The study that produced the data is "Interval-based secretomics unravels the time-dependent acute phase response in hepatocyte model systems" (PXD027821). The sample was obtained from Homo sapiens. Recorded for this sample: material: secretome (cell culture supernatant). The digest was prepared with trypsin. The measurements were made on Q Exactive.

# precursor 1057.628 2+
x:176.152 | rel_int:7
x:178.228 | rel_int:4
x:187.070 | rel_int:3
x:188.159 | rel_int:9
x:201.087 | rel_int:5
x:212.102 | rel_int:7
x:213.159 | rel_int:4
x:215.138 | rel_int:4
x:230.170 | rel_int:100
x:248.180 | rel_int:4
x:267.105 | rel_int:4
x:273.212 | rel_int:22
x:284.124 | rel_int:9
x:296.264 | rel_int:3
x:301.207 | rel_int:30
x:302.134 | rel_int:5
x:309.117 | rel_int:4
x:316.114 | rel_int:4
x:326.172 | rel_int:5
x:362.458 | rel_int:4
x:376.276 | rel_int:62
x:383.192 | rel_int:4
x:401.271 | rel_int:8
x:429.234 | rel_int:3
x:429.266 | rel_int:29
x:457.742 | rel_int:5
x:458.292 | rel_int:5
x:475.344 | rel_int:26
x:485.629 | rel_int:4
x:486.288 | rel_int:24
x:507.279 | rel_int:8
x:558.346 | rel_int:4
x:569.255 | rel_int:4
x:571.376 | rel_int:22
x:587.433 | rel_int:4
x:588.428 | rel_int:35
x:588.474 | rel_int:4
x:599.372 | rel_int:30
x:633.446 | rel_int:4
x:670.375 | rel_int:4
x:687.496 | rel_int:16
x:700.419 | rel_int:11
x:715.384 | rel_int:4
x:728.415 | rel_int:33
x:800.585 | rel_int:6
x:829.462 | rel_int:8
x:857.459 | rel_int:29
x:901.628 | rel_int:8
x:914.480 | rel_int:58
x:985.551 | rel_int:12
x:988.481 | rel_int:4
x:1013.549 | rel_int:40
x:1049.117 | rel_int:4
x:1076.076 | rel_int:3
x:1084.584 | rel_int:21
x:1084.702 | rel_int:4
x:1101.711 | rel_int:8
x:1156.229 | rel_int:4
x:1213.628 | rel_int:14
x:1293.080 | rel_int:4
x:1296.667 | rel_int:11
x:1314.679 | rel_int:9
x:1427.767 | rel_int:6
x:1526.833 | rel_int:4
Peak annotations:
  376.276 y1 +K(+229.16)
  475.344 y2 +V
  588.428 y3 +L
  687.496 y4 +V
  800.585 y5 +L
  901.628 y6 +T
  1101.711 y8 +AE
  301.207 b1 +(+229.16)-A
  429.266 b2 +Q
  486.288 b3 +G
  599.372 b4 +L
  728.415 b5 +E
  857.459 b6 +E
  914.480 b7 +G
  1013.549 b8 +V
  1084.584 b9 +A
  1213.628 b10 +E
  1314.679 b11 +T
  1427.767 b12 +L
  1526.833 b13 +V
  1296.667 b11-18
  273.212 a1
  401.271 a2
  458.292 a3
  571.376 a4
  700.419 a5
  829.462 a6
  985.551 a8
  1049.117 prec-17^2
  187.070 int(EG)
  201.087 int(AE)
  213.159 int(LV)
  215.138 int(TL)
  284.124 int(AET-18)
  302.134 int(AET)
  316.114 int(EEG)
  230.170 tag ion
Suggested sequence: (+229.16)-AQGLEEGVAETLVLVK(+229.16) (confidence 99%)
Chemical formula: C89[13C]8H166N20[15N]2O29 | Explained intensity: 86% | Bonds covered: 15 of 15 | From protein: Inactive tyrosine-protein kinase 7 (PTK7, Q13308) | Residues: 815-830 | Species: Homo sapiens | Stretches of unproven order: none